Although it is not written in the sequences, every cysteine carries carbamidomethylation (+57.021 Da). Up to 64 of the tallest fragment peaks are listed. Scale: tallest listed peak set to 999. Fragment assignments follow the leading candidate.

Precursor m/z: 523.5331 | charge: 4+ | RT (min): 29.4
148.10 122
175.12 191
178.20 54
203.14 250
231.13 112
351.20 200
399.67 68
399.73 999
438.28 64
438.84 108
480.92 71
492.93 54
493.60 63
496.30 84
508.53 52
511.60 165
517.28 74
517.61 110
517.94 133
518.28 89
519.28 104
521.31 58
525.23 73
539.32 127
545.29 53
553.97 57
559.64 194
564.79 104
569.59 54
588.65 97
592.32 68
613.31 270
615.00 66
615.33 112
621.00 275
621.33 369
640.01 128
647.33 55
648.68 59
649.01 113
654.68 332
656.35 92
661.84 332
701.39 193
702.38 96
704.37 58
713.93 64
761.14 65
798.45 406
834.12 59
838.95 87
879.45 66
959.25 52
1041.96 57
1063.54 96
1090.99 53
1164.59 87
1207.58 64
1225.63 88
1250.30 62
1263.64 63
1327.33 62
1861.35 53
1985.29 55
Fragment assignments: 175.12: y1 +R, 701.39: y6, 351.20: y6 2+, 798.45: y7 +P, 399.73: y7 2+, 564.79: y11 2+, 1225.63: y12 +P, 613.31: y12 2+, 661.84: y13 2+ +P, 838.95: y16 2+ +PK[Dimethyl]T, 559.64: y16 3+, 588.65: y17 3+ +S, 621.00: y18 3+ +P, 654.68: y19 3+ +T, 231.13: b2 +[Dimethyl]-TT, 647.33: b13 2+, 1207.58: y12-H2O, 545.29: b11-H2O 2+, 203.14: a2, 519.28: precursor-NH3 4+, 525.23: internal PPGSGE, 539.32: internal PSPK[Dimethyl]T, 621.33: y18 3+ isotope
Candidates: {"[Dimethyl]-TTPSPK[Dimethyl]TPPGSGEPPK[Dimethyl]SGER": "highly likely"}
Chemical formula: C91H151N25O31; Backbone bonds with an ion: 10 of 19; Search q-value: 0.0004; Neutral mass: 2090.103 Da; Order not fixed by the main ion series: P5-T7, G10-E13, P15-E19

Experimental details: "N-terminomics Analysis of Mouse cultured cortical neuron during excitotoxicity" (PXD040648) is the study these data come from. The origin of the sample is Mus musculus. Sample conditions: strain: C57BL/6; material: primary cortical neurons (embryonic, 7 days in vitro); medium: neurobasal medium with B27; extract: N-terminal peptide enrichment (TAILS); fraction: fraction 1. The proteins were cleaved with trypsin. Instrument: LTQ Orbitrap; fragmentation: HCD.